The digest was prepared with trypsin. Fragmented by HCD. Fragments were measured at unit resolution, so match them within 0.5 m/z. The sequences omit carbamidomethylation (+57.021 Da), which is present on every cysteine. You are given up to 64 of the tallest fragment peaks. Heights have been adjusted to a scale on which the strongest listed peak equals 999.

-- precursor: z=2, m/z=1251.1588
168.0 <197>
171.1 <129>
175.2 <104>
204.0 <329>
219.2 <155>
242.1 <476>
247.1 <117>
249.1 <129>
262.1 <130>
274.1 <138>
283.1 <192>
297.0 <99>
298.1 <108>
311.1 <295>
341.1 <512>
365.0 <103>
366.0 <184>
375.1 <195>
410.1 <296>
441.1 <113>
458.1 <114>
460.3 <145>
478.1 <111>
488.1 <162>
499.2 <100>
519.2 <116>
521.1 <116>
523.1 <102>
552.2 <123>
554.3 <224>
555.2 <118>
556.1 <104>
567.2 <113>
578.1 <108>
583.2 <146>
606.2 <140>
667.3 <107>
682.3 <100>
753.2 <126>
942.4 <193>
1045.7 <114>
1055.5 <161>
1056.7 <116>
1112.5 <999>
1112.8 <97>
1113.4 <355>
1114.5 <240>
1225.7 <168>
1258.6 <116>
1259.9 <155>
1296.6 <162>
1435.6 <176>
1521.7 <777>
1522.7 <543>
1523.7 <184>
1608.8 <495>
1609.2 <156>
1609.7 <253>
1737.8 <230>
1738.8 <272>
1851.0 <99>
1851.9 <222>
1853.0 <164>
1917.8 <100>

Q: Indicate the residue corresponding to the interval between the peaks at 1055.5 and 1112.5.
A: A difference of 57.0 is observed; it matches glycine (G), residue mass 57.0.

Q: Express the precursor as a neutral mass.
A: 2500.303 Da, found by subtracting 1.00728 from the m/z and multiplying the difference by 2.

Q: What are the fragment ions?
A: 175.2 -> y1; 262.1 -> y2; 554.3 -> y4; 942.4 -> y7; 1055.5 -> y8; 1112.5 -> y9; 1225.7 -> y10; 1296.6 -> y11; 1521.7 -> y13; 1608.8 -> y14; 1737.8 -> y15; 1851.0 -> y16; 242.1 -> b2; 341.1 -> b3; 488.1 -> b4; 1258.6 -> b11-H2O; 460.3 -> a4; 1522.7 -> y13 M+1; 1738.8 -> y15 M+1

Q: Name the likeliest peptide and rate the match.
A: LQVFYIESPQAIGLQLFYESR
How sure: firm, 99%